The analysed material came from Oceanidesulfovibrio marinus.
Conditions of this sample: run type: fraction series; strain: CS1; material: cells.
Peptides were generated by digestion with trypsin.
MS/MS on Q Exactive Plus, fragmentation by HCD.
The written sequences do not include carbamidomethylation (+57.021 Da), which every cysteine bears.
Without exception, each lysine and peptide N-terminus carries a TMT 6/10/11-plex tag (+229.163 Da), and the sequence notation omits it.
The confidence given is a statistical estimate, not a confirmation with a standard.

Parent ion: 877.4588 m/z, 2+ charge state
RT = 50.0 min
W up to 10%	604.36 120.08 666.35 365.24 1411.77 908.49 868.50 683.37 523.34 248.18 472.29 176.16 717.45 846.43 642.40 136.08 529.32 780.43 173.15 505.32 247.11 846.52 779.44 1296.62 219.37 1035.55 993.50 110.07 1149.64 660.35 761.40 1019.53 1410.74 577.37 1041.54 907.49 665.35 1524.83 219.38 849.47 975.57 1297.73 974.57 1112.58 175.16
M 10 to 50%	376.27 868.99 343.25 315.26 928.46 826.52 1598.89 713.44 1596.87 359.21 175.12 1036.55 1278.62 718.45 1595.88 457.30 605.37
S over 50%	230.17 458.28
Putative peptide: IDW(ox)TFYCFK
Confidence in the match: 0.90
Modified residues: oxidation on W3; Elemental formula: C79[13C]8H122N14[15N]2O20S; Explained intensity: 44%; Protein's organism: Oceanidesulfovibrio marinus; Residues whose order the peaks leave open: none
Peak identities:
120.08 immonium F
136.08 immonium Y
230.17 tag ion
315.26 a1
343.25 b1
376.27 y1
458.28 b2
523.34 y2
660.35 b3
666.35 y3-NH3
683.37 y3
761.40 b4
846.43 y4
993.50 y5
1278.62 y7-H2O
1296.62 y7